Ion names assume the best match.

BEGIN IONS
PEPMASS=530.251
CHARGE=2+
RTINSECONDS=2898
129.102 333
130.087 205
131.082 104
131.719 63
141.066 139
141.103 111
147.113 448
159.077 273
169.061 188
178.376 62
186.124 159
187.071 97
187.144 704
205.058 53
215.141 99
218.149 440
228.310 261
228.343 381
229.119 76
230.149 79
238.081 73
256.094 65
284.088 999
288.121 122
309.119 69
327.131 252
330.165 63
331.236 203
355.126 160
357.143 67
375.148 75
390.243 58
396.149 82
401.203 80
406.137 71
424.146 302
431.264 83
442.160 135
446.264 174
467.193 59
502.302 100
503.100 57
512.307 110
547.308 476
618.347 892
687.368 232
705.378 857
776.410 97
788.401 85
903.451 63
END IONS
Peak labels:
147.113 → y1 +K
218.149 → y2 +A
331.236 → y3 +L
446.264 → y4 +D
547.308 → y5 +T
618.347 → y6 +A
705.378 → y7 +S
776.410 → y8 +A
169.061 → b2 +[Gln->pyro-Glu]-QG
284.088 → b3 +D
355.126 → b4 +A
442.160 → b5 +S
129.102 → y1-H2O
130.087 → y1-NH3
687.368 → y7-H2O
424.146 → b5-H2O
141.066 → a2
256.094 → a3
327.131 → a4
131.082 → AS-CO internal
159.077 → AS internal
187.071 → DA internal
229.119 → DL internal
288.121 → ATD internal
330.165 → TDL internal
401.203 → ATDL internal
Plausible peptides:
1) [Gln->pyro-Glu]-QGDASATDLAK | 99%
Modified residues: cyclisation to pyroglutamate on the N-terminus | Calculated monoisotopic mass: 1058.4880 Da | Intensity explained: 71% | Cleavages seen: 9 of 10 | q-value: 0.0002 | Precursor neutral mass: 1058.487 Da | Stretches of unproven order: Q1-G2

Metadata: Species of origin: Kingella kingae PYKK081. Experimental condition: strain: KK03; genotype: wild type; material: purified type IV pili; medium: chocolate agar. Protein digestion was performed with trypsin. The experiment used Orbitrap Exploris 480 as its mass spectrometer.